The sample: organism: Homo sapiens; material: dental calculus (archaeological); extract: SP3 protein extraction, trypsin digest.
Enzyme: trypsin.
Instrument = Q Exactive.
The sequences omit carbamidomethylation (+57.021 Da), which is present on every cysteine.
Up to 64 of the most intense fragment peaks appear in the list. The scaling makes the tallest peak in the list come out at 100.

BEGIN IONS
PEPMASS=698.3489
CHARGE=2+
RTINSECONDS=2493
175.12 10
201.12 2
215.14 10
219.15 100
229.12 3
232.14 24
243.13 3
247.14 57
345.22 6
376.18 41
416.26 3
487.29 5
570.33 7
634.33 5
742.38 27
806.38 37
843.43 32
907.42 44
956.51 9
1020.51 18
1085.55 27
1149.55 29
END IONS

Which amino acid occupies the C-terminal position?
R, arginine.

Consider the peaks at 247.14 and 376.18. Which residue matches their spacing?
Subtraction gives 129.04, which matches the residue mass of glutamate (E) (129.04).

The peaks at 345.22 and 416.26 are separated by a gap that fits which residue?
Gap 71.04: alanine (A), residue mass 71.04.

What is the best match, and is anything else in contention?
FVELTGDM[+15.9949]AAIGR
Reliability: firm, 99%

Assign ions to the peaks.
175.12 y_1, 232.14 y_2, 345.22 y_3, 416.26 y_4, 487.29 y_5, 634.33 y_6, 806.38 y_8, 907.42 y_9, 1020.51 y_10, 1149.55 y_11, 247.14 b_2, 376.18 b_3, 570.33 y_6-CH4SO, 742.38 y_8-CH4SO, 843.43 y_9-CH4SO, 956.51 y_10-CH4SO, 1085.55 y_11-CH4SO, 219.15 a_2, 201.12 int VE-CO, 215.14 int LT, 229.12 int VE, 243.13 int EL

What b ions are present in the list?
b2 and b3.

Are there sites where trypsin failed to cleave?
Zero.